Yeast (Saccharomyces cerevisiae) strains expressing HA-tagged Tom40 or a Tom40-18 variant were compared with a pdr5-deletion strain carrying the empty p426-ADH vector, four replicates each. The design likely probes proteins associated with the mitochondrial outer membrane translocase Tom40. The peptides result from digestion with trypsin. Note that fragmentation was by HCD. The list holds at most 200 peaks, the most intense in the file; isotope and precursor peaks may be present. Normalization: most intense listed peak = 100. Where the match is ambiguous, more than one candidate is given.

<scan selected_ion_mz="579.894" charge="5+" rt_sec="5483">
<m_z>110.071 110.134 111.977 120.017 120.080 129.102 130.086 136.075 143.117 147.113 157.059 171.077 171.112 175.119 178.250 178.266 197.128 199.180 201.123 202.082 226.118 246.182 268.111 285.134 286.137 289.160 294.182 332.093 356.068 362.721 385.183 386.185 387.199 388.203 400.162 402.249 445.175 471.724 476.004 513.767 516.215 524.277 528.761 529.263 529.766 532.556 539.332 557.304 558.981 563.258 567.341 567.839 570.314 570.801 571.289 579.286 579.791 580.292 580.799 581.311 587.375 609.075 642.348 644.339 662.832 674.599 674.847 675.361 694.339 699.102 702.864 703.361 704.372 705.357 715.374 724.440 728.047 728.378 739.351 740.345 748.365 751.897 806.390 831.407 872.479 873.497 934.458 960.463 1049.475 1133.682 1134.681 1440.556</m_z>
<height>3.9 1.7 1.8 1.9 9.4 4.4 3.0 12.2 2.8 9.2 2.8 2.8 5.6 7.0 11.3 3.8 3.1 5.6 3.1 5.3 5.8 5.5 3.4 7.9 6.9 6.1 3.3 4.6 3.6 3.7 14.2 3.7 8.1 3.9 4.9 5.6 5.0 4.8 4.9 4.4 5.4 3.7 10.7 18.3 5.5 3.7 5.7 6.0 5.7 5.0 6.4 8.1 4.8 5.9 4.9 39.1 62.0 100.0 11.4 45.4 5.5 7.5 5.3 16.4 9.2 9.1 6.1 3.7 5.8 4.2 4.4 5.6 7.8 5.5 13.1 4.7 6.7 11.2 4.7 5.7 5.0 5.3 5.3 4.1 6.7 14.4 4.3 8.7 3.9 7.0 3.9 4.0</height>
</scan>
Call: SNDFHIAGESYAGHYIPQIAHEIVVK, 90%
Share of listed intensity explained: 17%
Peak identities: 110.071 Imm-H | 120.080 Imm-F | 129.102 y1-H2O | 130.086 y1-NH3 | 136.075 Imm-Y | 147.113 y1 | 202.082 b2 | 246.182 y2 | 362.721 y6++ | 400.162 internal DFH | 558.981 y15+++ | 567.341 y10++ | 567.839 y10++ 13C | 587.375 y5 | 642.348 y17+++ | 704.372 y19+++ | 724.440 y6 | 728.047 y20+++ | 728.378 y20+++ 13C | 1133.682 y10 | 1134.681 y10 13C